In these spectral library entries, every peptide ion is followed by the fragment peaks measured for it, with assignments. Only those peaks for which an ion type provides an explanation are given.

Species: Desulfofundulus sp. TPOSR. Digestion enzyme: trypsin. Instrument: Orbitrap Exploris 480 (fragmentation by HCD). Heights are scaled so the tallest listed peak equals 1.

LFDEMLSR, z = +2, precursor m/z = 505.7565
BEGIN PEAKS
120.081 <0.385> F immonium
175.120 <0.040> y1
233.166 <0.421> a2
245.077 <0.033> int DE
261.161 <0.072> b2
262.152 <0.039> y2
263.104 <0.029> int FD
358.210 <0.015> y3-NH3
375.237 <0.058> y3
376.120 <0.037> int DEM
376.189 <0.042> b3
392.148 <0.018> int FDE
617.306 <0.027> y5-H2O
635.321 <0.274> y5
732.334 <0.030> y6-H2O
750.349 <1.000> y6
879.403 <0.014> y7-H2O
897.418 <0.365> y7
END PEAKS
Confidence: 99%

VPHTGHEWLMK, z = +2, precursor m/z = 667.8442
BEGIN PEAKS
104.053 <0.099> M immonium
110.072 <0.315> H immonium
129.103 <0.349> y1-H2O
130.086 <0.124> y1-NH3
147.114 <0.319> y1
169.134 <0.184> a2
197.129 <0.102> b2
235.120 <0.317> int PH
239.113 <0.127> int HT
278.154 <0.347> y2
334.188 <0.143> b3
391.234 <0.122> y3
472.721 <0.144> b8++
529.271 <0.153> b9++
560.775 <0.646> y9-H2O++
569.780 <1.000> y9++
577.313 <0.135> y4
609.303 <0.337> y10-H2O++
618.306 <0.915> y10++
658.838 <0.169> precursor-H2O++
659.316 <0.138> precursor-NH3++
900.448 <0.298> y7
944.439 <0.125> b8
983.469 <0.104> y8-H2O
1001.496 <0.483> y8
1057.524 <0.141> b9
1138.553 <0.375> y9
END PEAKS
Confidence: 99%